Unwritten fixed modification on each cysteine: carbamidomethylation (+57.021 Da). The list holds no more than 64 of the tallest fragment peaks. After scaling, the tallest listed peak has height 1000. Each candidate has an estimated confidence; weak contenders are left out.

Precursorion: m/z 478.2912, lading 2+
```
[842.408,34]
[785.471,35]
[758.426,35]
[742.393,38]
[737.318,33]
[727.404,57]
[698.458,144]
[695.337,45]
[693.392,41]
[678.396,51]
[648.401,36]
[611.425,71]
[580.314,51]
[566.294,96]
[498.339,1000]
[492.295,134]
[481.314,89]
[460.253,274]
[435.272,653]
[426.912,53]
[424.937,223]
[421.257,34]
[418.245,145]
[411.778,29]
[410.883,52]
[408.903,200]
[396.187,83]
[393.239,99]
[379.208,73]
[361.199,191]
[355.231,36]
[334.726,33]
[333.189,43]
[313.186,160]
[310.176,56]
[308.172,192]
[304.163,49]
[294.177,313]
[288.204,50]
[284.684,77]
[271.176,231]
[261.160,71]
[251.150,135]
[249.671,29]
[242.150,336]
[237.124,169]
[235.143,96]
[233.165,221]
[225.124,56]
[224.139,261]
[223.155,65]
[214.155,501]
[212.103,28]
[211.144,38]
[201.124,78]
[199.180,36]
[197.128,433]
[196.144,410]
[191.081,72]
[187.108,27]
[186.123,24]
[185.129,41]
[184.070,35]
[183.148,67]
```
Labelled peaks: 294.177 is y2 +FK | 648.401 is y5 +LQL | 785.471 is y6 +H | 393.239 is y6++ | 308.172 is b3 +AVH | 421.257 is b4 +L
Rank 1: AVHLQLFK (80%)

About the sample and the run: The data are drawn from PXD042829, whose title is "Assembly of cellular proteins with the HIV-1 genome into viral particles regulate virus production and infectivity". organism=Homo sapiens. Sample details: strain: SupT1; material: Flag immunoprecipitate from cell lysate. The protease here was trypsin. Measured on Q Exactive. Note that fragments of known charge are reported as if singly charged.